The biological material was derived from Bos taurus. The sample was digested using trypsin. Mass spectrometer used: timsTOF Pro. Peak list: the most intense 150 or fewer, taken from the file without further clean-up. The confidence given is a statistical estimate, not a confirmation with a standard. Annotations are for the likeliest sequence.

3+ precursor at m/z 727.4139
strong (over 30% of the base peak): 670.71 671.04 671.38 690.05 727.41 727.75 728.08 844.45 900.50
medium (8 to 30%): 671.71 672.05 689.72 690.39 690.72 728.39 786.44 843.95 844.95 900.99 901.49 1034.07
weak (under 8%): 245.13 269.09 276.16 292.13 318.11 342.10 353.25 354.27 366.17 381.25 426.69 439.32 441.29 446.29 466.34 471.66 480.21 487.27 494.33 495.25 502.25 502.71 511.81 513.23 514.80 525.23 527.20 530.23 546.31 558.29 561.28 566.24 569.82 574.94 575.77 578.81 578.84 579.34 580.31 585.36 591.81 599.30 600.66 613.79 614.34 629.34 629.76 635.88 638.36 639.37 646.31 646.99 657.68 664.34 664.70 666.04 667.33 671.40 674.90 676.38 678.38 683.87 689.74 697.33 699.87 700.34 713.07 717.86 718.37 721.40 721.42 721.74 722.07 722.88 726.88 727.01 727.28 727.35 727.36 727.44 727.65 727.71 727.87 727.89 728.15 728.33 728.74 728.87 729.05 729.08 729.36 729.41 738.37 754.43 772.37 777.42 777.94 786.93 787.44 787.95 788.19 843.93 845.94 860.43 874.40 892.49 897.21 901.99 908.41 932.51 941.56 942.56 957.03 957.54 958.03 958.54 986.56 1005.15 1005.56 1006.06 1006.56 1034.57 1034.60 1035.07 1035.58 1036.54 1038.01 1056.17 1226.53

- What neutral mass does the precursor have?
  2179.220 Da, calculated as (m/z − 1.00728) × 3.

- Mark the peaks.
  276.16: y(2) +EK
585.36: y(5) +PVL
941.56: y(8) +EVK
514.80: y(9)(2+) +S
578.84: y(10)(2+) +Q
786.44: y(14)(2+)
843.95: y(15)(2+) +D
900.50: y(16)(2+) +L
957.03: y(17)(2+) +I
638.36: y(17)(3+)
1005.56: y(18)(2+) +P
670.71: y(18)(3+)
1034.07: y(19)(2+) +G
689.72: y(19)(3+)
381.25: b(4)
494.33: b(5) +L
777.42: y(14)-H2O(2+)
1006.56: b(10)-H2O
353.25: a(4)
466.34: a(5)
721.40: precursor-H2O(3+)
727.41: precursor(3+)
671.04: y(18)(3+) iso1
671.38: y(18)(3+) iso2
671.71: y(18)(3+) iso3
690.05: y(19)(3+) iso1
690.39: y(19)(3+) iso2
690.72: y(19)(3+) iso3
721.74: precursor-H2O(3+) iso1
786.93: y(14)(2+) iso1
844.45: y(15)(2+) iso1
844.95: y(15)(2+) iso2
900.99: y(16)(2+) iso1
901.49: y(16)(2+) iso2
942.56: y(8) iso1
957.54: y(17)(2+) iso1
958.03: y(17)(2+) iso2
958.54: y(17)(2+) iso3
1006.06: y(18)(2+) iso1
1034.57: y(19)(2+) iso1
1035.07: y(19)(2+) iso2
1035.58: y(19)(2+) iso3

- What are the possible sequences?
  IGPILDNSTLQSEVKPVLEK
Estimated confidence: 99%